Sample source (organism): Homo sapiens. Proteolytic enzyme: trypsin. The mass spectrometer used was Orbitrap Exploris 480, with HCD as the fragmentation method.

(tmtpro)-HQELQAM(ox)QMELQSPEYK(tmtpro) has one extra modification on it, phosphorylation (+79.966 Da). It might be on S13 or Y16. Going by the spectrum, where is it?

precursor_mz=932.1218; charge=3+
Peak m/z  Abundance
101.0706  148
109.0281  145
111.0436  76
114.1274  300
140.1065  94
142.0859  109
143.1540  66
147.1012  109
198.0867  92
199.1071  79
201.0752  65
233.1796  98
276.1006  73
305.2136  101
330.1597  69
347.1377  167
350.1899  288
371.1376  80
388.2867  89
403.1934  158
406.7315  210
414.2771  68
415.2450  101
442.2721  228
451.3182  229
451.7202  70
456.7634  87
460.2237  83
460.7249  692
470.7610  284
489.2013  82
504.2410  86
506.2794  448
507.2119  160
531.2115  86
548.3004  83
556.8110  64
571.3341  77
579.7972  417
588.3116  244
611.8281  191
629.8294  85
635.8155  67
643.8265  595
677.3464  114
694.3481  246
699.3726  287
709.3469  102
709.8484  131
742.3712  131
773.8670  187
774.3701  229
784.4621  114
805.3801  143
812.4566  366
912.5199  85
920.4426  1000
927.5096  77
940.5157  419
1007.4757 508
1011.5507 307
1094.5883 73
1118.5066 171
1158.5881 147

The site of modification is Y16; the peptide is (tmtpro)-HQELQAM(ox)QMELQSPEY(ph)K(tmtpro). On the basis of y4++ at 460.7249, y2 at 694.3481 and y4 at 920.4426, the site that fits is Y16, not S13.

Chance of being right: 0.99
Fragment annotation:
  101.07 imm(Q)
  276.10 int M(ox)Q
  305.21 cleaved tag
  347.14 int QAM(ox)
  350.19 b3++
  403.19 y3-H2O++
  406.73 b4++
  414.28 a1
  442.27 b1
  451.32 y1
  451.72 y4-H2O++
  460.22 int LQAM(ox)
  460.72 y4++
  470.76 b5++
  504.24 y5++
  506.28 b6++
  579.80 b7++
  643.83 b8++
  694.35 y2
  699.37 b3
  709.35 b9++
  709.85 b9++ 13C
  773.87 b10++
  774.37 b10++ 13C
  784.46 a4
  805.38 y3-H2O
  812.46 b4
  912.52 a5
  920.44 y4
  940.52 b5
  1007.48 y5
  1011.55 b6
  1094.59 b7-CH4SO
  1118.51 y6-NH3
  1158.59 b7